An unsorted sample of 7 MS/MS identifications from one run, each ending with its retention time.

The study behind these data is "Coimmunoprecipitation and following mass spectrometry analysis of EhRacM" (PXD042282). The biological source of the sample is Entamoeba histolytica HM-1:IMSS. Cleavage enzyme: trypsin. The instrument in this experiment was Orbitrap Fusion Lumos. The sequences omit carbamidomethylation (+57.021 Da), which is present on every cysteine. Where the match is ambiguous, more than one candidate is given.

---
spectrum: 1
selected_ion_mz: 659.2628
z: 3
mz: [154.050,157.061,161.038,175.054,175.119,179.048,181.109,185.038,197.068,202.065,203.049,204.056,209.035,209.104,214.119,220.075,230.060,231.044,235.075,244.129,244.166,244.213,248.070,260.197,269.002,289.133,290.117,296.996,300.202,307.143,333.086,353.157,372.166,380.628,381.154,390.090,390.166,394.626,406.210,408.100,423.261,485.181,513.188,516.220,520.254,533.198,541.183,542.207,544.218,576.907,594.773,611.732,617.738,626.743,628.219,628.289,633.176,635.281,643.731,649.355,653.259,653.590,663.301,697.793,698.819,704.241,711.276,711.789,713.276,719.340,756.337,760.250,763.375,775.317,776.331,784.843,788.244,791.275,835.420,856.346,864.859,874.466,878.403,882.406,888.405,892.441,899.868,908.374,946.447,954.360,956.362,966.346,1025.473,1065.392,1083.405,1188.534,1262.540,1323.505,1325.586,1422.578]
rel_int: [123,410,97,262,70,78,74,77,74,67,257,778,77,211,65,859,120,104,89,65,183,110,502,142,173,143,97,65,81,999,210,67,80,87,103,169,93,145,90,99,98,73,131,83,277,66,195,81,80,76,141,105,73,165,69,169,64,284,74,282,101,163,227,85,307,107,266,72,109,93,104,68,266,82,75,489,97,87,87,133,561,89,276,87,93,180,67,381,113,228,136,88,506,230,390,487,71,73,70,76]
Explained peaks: {"307.14": "y2", "406.21": "y3", "520.25": "y4", "635.28": "y5", "763.38": "y6", "878.40": "y7", "1025.47": "y8", "1188.53": "y9", "594.77": "y9^2+", "1325.59": "y10", "663.30": "y10^2+", "698.82": "y11^2+", "756.34": "y12^2+", "784.84": "y13^2+", "864.86": "y14^2+", "576.91": "y14^3+", "908.37": "y15^2+", "248.07": "b2", "408.10": "b3", "788.24": "b7", "394.63": "b7^2+", "289.13": "y2-H2O", "290.12": "y2-NH3", "776.33": "y13-NH3^2+", "856.35": "y14-NH3^2+", "899.87": "y15-NH3^2+", "230.06": "b2-H2O", "390.09": "b3-H2O", "633.18": "b6-H2O", "220.08": "a2", "760.25": "a7", "653.26": "precursor-H2O^3+", "653.59": "precursor-NH3^3+", "181.11": "int. AH-CO", "209.10": "int. AH", "214.12": "int. NV", "244.13": "int. DK", "333.09": "int. CGD", "372.17": "int. AHY", "381.15": "int. GDAH"}
Peptide call: CSCGDAHYFDKDNVCK
Conf.: 99%
Alternatives: none
RT: 35.6 min

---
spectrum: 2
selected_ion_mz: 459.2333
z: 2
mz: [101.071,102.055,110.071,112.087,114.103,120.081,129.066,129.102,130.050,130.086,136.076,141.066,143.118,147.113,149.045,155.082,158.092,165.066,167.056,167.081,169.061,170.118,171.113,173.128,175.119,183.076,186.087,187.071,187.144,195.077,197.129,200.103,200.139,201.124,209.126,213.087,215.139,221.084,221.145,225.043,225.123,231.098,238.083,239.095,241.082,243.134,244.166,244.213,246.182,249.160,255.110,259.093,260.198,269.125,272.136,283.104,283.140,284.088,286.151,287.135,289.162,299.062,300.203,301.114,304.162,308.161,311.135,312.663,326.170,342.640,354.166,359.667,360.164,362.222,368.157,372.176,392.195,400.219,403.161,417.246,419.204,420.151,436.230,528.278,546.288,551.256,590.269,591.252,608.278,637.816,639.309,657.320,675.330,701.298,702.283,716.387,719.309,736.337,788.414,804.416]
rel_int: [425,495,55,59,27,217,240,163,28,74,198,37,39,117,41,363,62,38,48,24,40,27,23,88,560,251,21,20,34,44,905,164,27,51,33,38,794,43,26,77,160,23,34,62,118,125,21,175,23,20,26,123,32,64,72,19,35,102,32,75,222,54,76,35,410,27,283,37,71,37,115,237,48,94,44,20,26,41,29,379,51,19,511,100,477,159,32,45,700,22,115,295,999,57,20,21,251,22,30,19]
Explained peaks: {"175.12": "y1", "304.16": "y2", "417.25": "y3", "546.29": "y4", "675.33": "y5", "788.41": "y6", "243.13": "b2", "372.18": "b3", "158.09": "y1-NH3", "286.15": "y2-H2O", "287.14": "y2-NH3", "400.22": "y3-NH3", "528.28": "y4-H2O", "657.32": "y5-H2O", "225.12": "b2-H2O", "354.17": "b3-H2O", "102.06": "a1", "215.14": "a2", "112.09": "imm R-NH3"}
Peptide call: EIEEIER
Conf.: 99%
Alternatives: none
RT: 33.8 min

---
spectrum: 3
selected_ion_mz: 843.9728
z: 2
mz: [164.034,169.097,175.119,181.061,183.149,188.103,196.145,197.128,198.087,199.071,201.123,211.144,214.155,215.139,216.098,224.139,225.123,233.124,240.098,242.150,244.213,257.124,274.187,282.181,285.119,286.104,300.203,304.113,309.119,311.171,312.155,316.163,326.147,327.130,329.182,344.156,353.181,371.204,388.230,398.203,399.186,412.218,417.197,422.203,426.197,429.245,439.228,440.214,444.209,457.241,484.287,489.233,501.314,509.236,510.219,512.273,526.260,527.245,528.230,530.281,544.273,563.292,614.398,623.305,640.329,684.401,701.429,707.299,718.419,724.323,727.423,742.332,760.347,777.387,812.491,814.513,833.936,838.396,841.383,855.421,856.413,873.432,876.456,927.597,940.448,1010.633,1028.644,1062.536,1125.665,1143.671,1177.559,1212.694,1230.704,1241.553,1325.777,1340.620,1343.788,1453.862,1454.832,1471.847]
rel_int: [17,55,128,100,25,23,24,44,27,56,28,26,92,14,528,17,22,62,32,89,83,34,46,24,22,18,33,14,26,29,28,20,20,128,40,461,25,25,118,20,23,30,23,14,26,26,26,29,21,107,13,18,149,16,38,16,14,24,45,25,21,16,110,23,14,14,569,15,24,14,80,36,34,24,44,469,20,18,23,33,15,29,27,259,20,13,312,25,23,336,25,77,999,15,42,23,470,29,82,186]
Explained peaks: {"175.12": "y1", "274.19": "y2", "388.23": "y3", "501.31": "y4", "614.40": "y5", "701.43": "y6", "814.51": "y7", "927.60": "y8", "1028.64": "y9", "1143.67": "y10", "1230.70": "y11", "1343.79": "y12", "1471.85": "y13", "216.10": "b2", "344.16": "b3", "457.24": "b4", "544.27": "b5", "760.35": "b7", "873.43": "b8", "371.20": "y3-NH3", "484.29": "y4-NH3", "684.40": "y6-NH3", "1010.63": "y9-H2O", "1125.67": "y10-H2O", "1212.69": "y11-H2O", "1325.78": "y12-H2O", "1454.83": "y13-NH3", "727.42": "y13-H2O^2+", "198.09": "b2-H2O", "199.07": "b2-NH3", "326.15": "b3-H2O", "327.13": "b3-NH3", "439.23": "b4-H2O", "440.21": "b4-NH3", "526.26": "b5-H2O", "527.25": "b5-NH3", "742.33": "b7-H2O", "855.42": "b8-H2O", "188.10": "a2", "316.16": "a3", "429.25": "a4", "197.13": "int. TL-H2O", "201.12": "int. LS", "214.16": "int. QL-CO", "215.14": "int. TL", "242.15": "int. QL", "257.12": "int. QQ", "286.10": "int. SDT-H2O", "304.11": "int. SDT", "311.17": "int. QLS-H2O", "329.18": "int. QLS", "417.20": "int. LSDT", "444.21": "int. QLSD"}
Peptide call: SQQLSDTLISLLNVR
Conf.: 99%
Alternatives: none
Likely interfering peptide: APLYDWVVDTFGM[+15.9949]R, charge 2, m/z 843.40; its peaks: b2 169.10, b3 282.18, y7 841.38, y8 940.45, y10 1241.55
RT: 86.8 min

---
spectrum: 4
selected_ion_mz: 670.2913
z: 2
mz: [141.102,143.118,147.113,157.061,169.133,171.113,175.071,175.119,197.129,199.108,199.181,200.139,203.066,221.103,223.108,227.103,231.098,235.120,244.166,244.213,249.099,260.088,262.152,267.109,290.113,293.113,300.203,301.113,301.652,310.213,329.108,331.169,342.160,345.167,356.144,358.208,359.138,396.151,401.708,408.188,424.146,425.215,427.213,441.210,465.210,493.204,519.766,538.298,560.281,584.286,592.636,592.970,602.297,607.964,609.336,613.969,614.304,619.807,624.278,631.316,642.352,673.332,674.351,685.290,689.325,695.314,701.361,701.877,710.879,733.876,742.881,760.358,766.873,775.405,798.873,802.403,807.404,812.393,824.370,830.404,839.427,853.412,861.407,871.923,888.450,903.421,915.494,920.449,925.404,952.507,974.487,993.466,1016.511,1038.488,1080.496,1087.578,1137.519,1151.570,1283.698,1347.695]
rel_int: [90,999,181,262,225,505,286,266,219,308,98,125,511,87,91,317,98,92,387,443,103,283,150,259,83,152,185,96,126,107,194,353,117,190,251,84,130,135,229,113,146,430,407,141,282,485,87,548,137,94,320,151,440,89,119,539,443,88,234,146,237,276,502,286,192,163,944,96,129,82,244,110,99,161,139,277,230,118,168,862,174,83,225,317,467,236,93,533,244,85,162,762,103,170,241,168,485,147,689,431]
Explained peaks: {"175.12": "y1", "262.15": "y2", "425.22": "y3", "538.30": "y4", "701.36": "y5", "830.40": "y6", "993.47": "y7", "1080.50": "y8", "1137.52": "y9", "203.07": "b2", "260.09": "b3", "408.19": "y3-NH3", "812.39": "y6-H2O", "329.11": "b4-H2O", "175.07": "a2"}
Peptide call: SDGSYEYIYSR
Conf.: 99%
Alternatives: none
RT: 49.5 min

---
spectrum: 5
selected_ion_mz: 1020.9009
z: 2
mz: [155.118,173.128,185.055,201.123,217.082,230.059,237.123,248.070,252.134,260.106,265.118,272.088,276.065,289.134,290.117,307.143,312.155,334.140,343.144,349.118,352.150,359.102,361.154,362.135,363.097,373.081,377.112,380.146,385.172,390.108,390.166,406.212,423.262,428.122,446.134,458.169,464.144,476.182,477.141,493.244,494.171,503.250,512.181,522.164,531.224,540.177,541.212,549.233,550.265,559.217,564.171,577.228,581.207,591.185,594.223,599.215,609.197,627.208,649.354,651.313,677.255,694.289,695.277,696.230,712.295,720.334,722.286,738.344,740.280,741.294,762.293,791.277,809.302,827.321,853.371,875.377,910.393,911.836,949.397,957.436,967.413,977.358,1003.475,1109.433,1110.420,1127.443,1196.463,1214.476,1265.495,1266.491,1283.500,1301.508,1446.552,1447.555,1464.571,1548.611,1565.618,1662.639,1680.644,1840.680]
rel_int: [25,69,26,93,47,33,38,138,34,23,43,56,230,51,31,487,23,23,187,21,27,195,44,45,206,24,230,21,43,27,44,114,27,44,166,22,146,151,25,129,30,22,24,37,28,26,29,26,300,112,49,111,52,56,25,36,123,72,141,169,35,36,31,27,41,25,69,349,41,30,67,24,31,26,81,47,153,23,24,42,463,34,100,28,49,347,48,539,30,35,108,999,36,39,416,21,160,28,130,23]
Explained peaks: {"307.14": "y2", "406.21": "y3", "493.24": "y4", "550.27": "y5", "651.31": "y6", "738.34": "y7", "853.37": "y8", "910.39": "y9", "967.41": "y10", "1127.44": "y11", "1214.48": "y12", "1301.51": "y13", "1464.57": "y14", "1565.62": "y15", "1680.64": "y16", "1840.68": "y17", "201.12": "b2", "361.15": "b3", "476.18": "b4", "577.23": "b5", "827.32": "b7", "289.13": "y2-H2O", "290.12": "y2-NH3", "720.33": "y7-H2O", "949.40": "y10-H2O", "1109.43": "y11-H2O", "1110.42": "y11-NH3", "1196.46": "y12-H2O", "1283.50": "y13-H2O", "1446.55": "y14-H2O", "1447.56": "y14-NH3", "1662.64": "y16-H2O", "911.84": "y17-H2O^2+", "343.14": "b3-H2O", "458.17": "b4-H2O", "559.22": "b5-H2O", "722.29": "b6-H2O", "173.13": "a2", "549.23": "a5", "217.08": "int. DT", "230.06": "int. SC-H2O", "237.12": "int. TY-CO", "248.07": "int. SC", "260.11": "int. VC", "265.12": "int. TY", "276.07": "int. CD", "334.14": "int. TYS-H2O", "352.15": "int. TYS", "359.10": "int. CDT-H2O", "362.14": "int. DTY-H2O", "363.10": "int. SCD", "377.11": "int. CDT", "380.15": "int. DTY", "390.11": "int. CGGD", "464.14": "int. SCDT", "540.18": "int. CDTY"}
Peptide call: LSCDTYSSCGGDSTGSVCK
Conf.: 99%
Alternatives: none
RT: 35.7 min

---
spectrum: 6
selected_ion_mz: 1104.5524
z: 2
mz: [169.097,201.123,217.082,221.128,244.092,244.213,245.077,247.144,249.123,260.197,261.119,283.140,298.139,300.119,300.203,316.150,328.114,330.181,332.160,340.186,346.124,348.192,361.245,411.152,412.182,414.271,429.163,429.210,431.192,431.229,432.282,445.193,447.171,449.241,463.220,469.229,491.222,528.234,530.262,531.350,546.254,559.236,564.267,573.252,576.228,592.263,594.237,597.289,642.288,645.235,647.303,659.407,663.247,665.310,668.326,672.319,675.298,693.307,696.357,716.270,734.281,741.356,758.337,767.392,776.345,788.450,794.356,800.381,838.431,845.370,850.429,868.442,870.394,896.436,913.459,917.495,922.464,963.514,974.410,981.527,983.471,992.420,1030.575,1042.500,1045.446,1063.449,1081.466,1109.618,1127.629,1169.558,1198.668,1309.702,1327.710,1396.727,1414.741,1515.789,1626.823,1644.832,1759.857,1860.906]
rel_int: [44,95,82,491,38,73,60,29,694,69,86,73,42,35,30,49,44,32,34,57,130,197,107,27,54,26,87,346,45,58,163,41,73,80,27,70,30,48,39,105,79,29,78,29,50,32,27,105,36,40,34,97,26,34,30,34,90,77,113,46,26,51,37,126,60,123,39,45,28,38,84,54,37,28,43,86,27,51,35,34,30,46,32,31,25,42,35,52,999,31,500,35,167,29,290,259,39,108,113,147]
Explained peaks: {"260.20": "y2", "361.25": "y3", "432.28": "y4", "531.35": "y5", "659.41": "y6", "788.45": "y7", "917.50": "y8", "1030.58": "y9", "1127.63": "y10", "1198.67": "y11", "1327.71": "y12", "1414.74": "y13", "1515.79": "y14", "1644.83": "y15", "1759.86": "y16", "1860.91": "y17", "249.12": "b2", "348.19": "b3", "449.24": "b4", "564.27": "b5", "693.31": "b6", "794.36": "b7", "1081.47": "b10", "414.27": "y4-H2O", "1109.62": "y10-H2O", "1309.70": "y12-H2O", "1396.73": "y13-H2O", "1626.82": "y15-H2O", "330.18": "b3-H2O", "431.23": "b4-H2O", "546.25": "b5-H2O", "675.30": "b6-H2O", "776.35": "b7-H2O", "992.42": "b9-H2O", "1063.45": "b10-H2O", "221.13": "a2", "665.31": "a6", "169.10": "int. AP", "201.12": "int. VT", "217.08": "int. TD", "245.08": "int. DE", "247.14": "int. FV", "298.14": "int. EAP", "316.15": "int. VTD", "328.11": "int. TDE-H2O", "340.19": "int. PLE", "346.12": "int. TDE", "445.19": "int. VTDE", "447.17": "int. TDET", "463.22": "int. FVTD", "469.23": "int. PLEE", "597.29": "int. PLEEQ", "696.36": "int. PLEEQV"}
Peptide call: TFVTDETSEAPLEEQVATLK
Conf.: 99%
Alternatives: none
RT: 68.8 min

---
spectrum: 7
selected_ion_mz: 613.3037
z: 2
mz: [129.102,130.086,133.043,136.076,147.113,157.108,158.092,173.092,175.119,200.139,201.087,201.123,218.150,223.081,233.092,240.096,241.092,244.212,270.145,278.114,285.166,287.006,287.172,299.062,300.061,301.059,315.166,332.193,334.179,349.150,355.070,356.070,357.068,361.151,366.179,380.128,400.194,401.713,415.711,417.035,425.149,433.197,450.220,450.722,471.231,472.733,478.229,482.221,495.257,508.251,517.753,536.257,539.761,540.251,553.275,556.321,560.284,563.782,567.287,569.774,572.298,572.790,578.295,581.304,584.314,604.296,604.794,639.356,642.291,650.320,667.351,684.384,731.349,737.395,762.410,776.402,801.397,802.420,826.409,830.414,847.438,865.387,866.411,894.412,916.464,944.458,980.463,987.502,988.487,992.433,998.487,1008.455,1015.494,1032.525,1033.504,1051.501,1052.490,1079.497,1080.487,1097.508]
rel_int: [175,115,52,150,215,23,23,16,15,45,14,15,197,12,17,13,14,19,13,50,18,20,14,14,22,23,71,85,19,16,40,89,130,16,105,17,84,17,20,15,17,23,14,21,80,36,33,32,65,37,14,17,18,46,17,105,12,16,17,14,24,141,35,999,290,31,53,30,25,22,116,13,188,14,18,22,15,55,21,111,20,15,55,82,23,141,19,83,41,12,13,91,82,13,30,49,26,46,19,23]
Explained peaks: {"147.11": "y1", "218.15": "y2", "332.19": "y3", "495.26": "y4", "642.29": "y5", "826.41": "y7", "285.17": "b2", "400.19": "b3", "471.23": "b4", "584.31": "b5", "731.35": "b6", "366.18": "b6^2+", "894.41": "b7", "1008.46": "b8", "1079.50": "b9", "540.25": "b9^2+", "129.10": "y1-H2O", "130.09": "y1-NH3", "200.14": "y2-H2O", "201.12": "y2-NH3", "315.17": "y3-NH3", "478.23": "y4-NH3", "578.30": "y5-CH4SO", "762.41": "y7-CH4SO", "567.29": "b5-NH3", "667.35": "b6-CH4SO", "830.41": "b7-CH4SO", "944.46": "b8-CH4SO", "1015.49": "b9-CH4SO", "556.32": "a5", "980.46": "a8", "1051.50": "a9", "581.30": "precursor-CH4SO^2+", "604.30": "precursor-H2O^2+", "604.79": "precursor-NH3^2+", "349.15": "int. YNA", "425.15": "int. M[+15.9949]YN", "136.08": "imm Y"}
Peptide call: RQDAIM[+15.9949]YNAK
Conf.: 99%
Alternatives: none
RT: 25.8 min